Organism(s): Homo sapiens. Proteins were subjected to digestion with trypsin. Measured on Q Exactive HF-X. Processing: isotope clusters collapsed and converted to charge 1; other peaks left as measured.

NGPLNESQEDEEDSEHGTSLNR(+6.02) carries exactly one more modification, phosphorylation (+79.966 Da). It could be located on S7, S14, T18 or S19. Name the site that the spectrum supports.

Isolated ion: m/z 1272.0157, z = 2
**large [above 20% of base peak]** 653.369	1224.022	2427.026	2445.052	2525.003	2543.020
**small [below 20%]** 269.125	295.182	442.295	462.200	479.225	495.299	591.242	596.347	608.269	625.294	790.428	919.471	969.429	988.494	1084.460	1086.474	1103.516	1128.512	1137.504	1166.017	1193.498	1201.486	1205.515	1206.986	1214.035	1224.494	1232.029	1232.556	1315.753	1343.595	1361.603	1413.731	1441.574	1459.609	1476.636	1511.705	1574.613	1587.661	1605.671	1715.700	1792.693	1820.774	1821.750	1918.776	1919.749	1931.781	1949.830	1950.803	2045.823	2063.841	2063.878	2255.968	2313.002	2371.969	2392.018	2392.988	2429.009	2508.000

The signal assigned to y6 at 653.369, y7 at 790.428 and y8 at 919.471 is compatible with S14 and not with T18. Supporting ion data: y4 at 495.299, y6 at 653.369 and y7 at 790.428. Fit: S14, not S19. S14, not S7, is consistent with b9 at 969.429, b10 at 1084.460 and y9 at 1086.474. S14 carries the modification: NGPLNESQEDEEDS(+79.97)EHGTSLNR(+6.02).

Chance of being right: 99%
Annotation:
- b3, 269.13
- y2, 295.18
- b5-NH3, 479.23
- y4, 495.30
- y5, 596.35
- b6-NH3, 608.27
- b6, 625.29
- y6, 653.37
- y7, 790.43
- y8, 919.47
- b9, 969.43
- y9-H3PO4, 988.49
- b10, 1084.46
- y9, 1086.47
- y10-H3PO4, 1103.52
- y20-H3PO4(2+), 1137.50
- y21-H3PO4(2+), 1166.02
- y11-H3PO4, 1232.56
- y12-H3PO4, 1361.60
- y12-H2O, 1441.57
- y13-H3PO4, 1476.64
- y13, 1574.61
- y14-H3PO4, 1605.67
- b16-H3PO4, 1792.69
- y16-H3PO4, 1820.77
- y18-H3PO4, 2063.84
- y20, 2371.97
- y21, 2429.01
- precursor, 2543.02